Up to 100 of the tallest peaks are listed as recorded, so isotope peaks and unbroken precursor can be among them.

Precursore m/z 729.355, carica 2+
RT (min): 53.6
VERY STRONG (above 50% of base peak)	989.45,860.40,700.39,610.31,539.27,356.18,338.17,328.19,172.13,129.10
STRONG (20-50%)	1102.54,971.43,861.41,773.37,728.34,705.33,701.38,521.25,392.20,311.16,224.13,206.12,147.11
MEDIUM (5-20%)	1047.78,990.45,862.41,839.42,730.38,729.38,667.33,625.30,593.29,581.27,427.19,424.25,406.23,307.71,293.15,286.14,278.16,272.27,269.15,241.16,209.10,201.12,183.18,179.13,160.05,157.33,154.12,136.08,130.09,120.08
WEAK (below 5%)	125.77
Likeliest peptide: [Acetyl]-KNALESYAFNMK
Confidence: very likely, 90%
PTMs: acetylation on the N-terminus
Monoisotopic mass: 1456.7021 Da
Cleavages seen: 9 of 11
Observed mass: 1456.695 Da
Order not shown by the fragments: K1-A3
Peak assignments: 860.40 y7 | 989.45 y8 | 610.31 y5 | 539.27 y4 | 129.10 y1-H2O | 773.37 y6 | 392.20 y3 | 971.43 y8-H2O | 1102.54 y9 | 861.41 y7 M+1 | 147.11 y1 | 521.25 y4-H2O | 136.08 imm(Y) | 593.29 y5-NH3 | 990.45 y8 M+1 | 278.16 y2 | 120.08 imm(F) | 862.41 y7 M+2 | 130.09 y1-NH3

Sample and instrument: The sample comes from Homo sapiens. Fragmentation type: HCD.